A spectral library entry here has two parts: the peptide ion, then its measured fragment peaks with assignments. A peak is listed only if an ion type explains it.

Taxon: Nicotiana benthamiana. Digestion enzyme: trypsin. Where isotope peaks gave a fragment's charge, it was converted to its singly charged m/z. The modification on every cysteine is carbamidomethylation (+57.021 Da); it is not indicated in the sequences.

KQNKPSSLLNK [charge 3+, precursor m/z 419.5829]
(129.102, 100) "y_1-H2O"
(758.440, 29) "y_7"
(147.113, 21) "y_1"
(130.086, 19) "y_1-NH3"
(1256.730, 18) "precursor"
(261.155, 16) "y_2"
(1111.611, 12) "y_10-NH3"
(661.387, 11) "y_6"
(374.239, 9) "y_3"
(574.356, 9) "y_5"
(499.298, 9) "b_4"
(555.816, 8) "b_10++"
(855.504, 7) "a_8"
(243.145, 6) "y_2-H2O"
(354.177, 6) "b_3-NH3"
(883.499, 6) "b_8"
(240.134, 6) "b_2-NH3"
(244.129, 6) "y_2-NH3"
(385.208, 5) "int(PSSL)"
(371.203, 4) "b_3"
(101.108, 4) "a_1"
(353.193, 4) "b_3-H2O"
(866.472, 4) "b_8-NH3"
(740.428, 4) "y_7-H2O"
(1093.595, 4) "b_10-NH3"
(120.081, 3) "b_2-H2O++"
(1128.638, 3) "y_10"
(101.071, 3) "Imm-Q"
(487.323, 3) "y_4"
(239.150, 3) "b_2-H2O"
(257.161, 3) "b_2"
(357.212, 3) "y_3-NH3"
(579.324, 2) "b_5-NH3"
Probability correct: 99%

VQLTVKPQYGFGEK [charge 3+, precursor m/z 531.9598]
(925.441, 100) "y_8"
(129.102, 94) "y_1-H2O"
(1053.536, 36) "y_9"
(228.134, 36) "b_2"
(211.108, 21) "b_2-NH3"
(1366.736, 19) "y_12"
(197.128, 18) "int(LT-H2O)"
(147.113, 17) "y_1"
(215.139, 16) "int(LT)"
(120.081, 15) "Imm-F"
(700.330, 13) "y_6"
(173.128, 13) "int(TV-CO)"
(136.076, 12) "Imm-Y"
(1253.651, 12) "y_11"
(228.170, 11) "int(VK)"
(130.086, 11) "y_1-NH3"
(537.266, 9) "y_5"
(1477.769, 8) "y_13-NH3"
(1152.604, 8) "y_10"
(187.144, 7) "int(LT-CO)"
(226.118, 6) "int(PQ)"
(201.123, 6) "int(TV)"
(102.055, 6) "Imm-E"
(333.177, 5) "y_3"
(1476.784, 5) "y_13-H2O"
(101.071, 5) "Imm-Q"
(907.427, 5) "y_8-H2O"
(200.139, 4) "a_2"
(258.145, 4) "y_2-H2O"
(1348.727, 4) "y_12-H2O"
(828.389, 3) "y_7"
(214.155, 3) "int(QL-CO)"
(480.245, 3) "y_4"
(811.363, 3) "y_7-NH3"
(183.113, 3) "int(TV-H2O)"
(242.150, 3) "int(QL)"
Probability correct: 99%